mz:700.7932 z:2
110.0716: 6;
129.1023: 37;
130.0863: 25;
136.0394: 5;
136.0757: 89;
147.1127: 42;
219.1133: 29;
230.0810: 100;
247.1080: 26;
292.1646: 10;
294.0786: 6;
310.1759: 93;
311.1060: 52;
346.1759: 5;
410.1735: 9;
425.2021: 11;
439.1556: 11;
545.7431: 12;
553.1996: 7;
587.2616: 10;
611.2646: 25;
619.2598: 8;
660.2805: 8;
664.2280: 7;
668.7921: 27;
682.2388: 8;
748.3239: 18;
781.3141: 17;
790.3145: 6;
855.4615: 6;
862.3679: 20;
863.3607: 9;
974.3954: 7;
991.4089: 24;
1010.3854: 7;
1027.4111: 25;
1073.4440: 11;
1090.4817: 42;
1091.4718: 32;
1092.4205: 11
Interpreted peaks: y(1) +K = 147.1127 | y(2) +Y = 310.1759 | y(3) +D = 425.2021 | y(5) +GE = 611.2646 | y(6) +H = 748.3239 | y(7) +N = 862.3679 | y(8) +E = 991.4089 | y(9) +V = 1090.4817 | y(9) 2+ = 545.7431 | y(10) 2+ +M(+15.99) = 619.2598 | b(2) +YM(+15.99) = 311.1060 | b(3) +V = 410.1735 | b(6) +ENH = 790.3145 | y(1)-H2O = 129.1023 | y(1)-NH3 = 130.0863 | y(2)-H2O = 292.1646 | y(9)-NH3 = 1073.4440 | y(10)-CH4SO 2+ = 587.2616 | b(2)-CH4SO = 247.1080 | b(3)-CH4SO = 346.1759 | b(9)-CH4SO = 1027.4111 | parent-CH4SO 2+ = 668.7921 | int. HGED = 439.1556 | imm(H) = 110.0716 | imm(Y) = 136.0757
Shortlist:
- YM(+15.99)VENHGEDYK (very high, 99%)
Calculated mass: 1399.5714 Da
Mass error: +0.3 ppm
Cleavages seen: 9 of 10
Protein's organism: Homo sapiens
Precursor neutral mass: 1399.572 Da
Residues whose order the peaks leave open: G7-E8

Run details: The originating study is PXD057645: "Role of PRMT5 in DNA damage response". In terms of species, the sample is from Homo sapiens. Digestion: trypsin. Which instrument and fragmentation? Orbitrap Exploris 240 and HCD.